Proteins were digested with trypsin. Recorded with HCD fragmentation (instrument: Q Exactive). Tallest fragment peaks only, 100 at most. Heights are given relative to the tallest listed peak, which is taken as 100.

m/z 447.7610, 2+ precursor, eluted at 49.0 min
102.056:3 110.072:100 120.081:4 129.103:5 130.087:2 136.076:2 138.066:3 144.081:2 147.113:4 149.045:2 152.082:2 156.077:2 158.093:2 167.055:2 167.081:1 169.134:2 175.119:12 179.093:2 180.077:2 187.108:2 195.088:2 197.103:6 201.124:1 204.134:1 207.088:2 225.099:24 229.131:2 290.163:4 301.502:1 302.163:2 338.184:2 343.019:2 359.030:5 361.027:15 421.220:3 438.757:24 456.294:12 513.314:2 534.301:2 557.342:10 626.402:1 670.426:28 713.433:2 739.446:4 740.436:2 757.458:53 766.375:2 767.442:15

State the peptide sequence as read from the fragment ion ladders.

The precursor at m/z 447.7610, charge 2+, has a neutral mass of 893.507 Da.

In the y series, reading runs from the C-terminus and begins at water plus a proton (19.018):
y1 175.119: +156.101 = R
y? 456.294: +281.175 = a gap (residues unknown)
y? 557.342: +101.048 = T
y? 670.426: +113.084 = L/I
y? 757.458: +87.032 = S
Last y ion to whole peptide (MH+): 137.06 = H

b series from the N-terminal end, starting value H+ (1.007):
b2 225.099: +224.092 = tentatively H + S, order unknown
b3 338.184: +113.085 = L/I

From these steps alone: HSLT[281.175]R. I and L are not distinguished.

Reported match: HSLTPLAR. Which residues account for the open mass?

281.175: PLA, 281.174 by calculation
Its calculated mass is 893.508 Da, and the precursor gives 893.507.

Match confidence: 99%
Ion assignments: H immonium at 110.072, y1-NH3 at 158.093, y1 at 175.119, a2 at 197.103, internal SL at 201.124, b2-H2O at 207.088, b2 at 225.099, y2-NH3 at 229.131, b3 at 338.184, b4-H2O at 421.220, precursor-H2O(2+) at 438.757, y4 at 456.294, y5 at 557.342, y6 at 670.426, y7-H2O at 739.446, y7-NH3 at 740.436, y7 at 757.458